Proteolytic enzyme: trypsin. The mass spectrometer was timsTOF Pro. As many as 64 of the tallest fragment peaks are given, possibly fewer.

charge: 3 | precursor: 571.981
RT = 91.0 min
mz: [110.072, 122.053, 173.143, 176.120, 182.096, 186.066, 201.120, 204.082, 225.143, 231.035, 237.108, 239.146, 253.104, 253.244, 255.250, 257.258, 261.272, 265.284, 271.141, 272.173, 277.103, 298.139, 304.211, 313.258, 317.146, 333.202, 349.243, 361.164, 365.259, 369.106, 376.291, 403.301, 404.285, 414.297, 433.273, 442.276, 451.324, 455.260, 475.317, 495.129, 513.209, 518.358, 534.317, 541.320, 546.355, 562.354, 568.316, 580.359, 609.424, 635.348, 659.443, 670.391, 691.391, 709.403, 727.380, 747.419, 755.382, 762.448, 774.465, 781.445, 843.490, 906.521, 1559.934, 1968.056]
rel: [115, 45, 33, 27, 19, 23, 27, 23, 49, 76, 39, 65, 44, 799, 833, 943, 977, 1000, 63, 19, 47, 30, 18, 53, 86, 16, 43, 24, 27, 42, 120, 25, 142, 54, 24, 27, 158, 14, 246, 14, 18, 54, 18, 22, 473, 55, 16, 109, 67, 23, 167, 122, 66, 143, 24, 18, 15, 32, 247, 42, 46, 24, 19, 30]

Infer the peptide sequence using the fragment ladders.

Precursor m/z 571.981 at 3+ works out to 1712.921 Da neutral mass.

y series, reading in from the C-terminus, initial value water plus a proton (19.018):
y1 451.324: +432.306 = K(+304.21)
y2 580.359: +129.035 = E
y3 709.403: +129.044 = E
How far from the last y ion to MH+? 1004.53 = an unread stretch

b series, read from the N-terminus, beginning at a proton (1.007):
b1 404.285: +403.278 = V with the terminal +304.21
b2 475.317: +71.032 = A
b3 546.355: +71.038 = A
b4 659.443: +113.088 = L/I
b5 774.465: +115.022 = D

b 774.465 plus y 709.403 differs from the neutral mass plus two protons by 231.07 = a gap that fits A + C(+57.02) (order open)

These singly charged ions give only part of the sequence: [TMTpro]-VAALD<gap 231.07>EEK[TMTpro]. Each L may be isoleucine.

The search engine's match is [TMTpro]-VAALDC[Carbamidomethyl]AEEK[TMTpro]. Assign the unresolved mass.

231.07: C[Carbamidomethyl]A, 231.068 by calculation
The whole peptide comes to 1712.926 Da, against 1712.921 measured.

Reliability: 0.99
Annotation:
m/z 376.29: a1
m/z 404.29: b1
m/z 451.32: y1
m/z 475.32: b2
m/z 518.36: a3
m/z 546.36: b3
m/z 562.35: y2-H2O
m/z 580.36: y2
m/z 659.44: b4
m/z 691.39: y3-H2O
m/z 709.40: y3
m/z 774.47: b5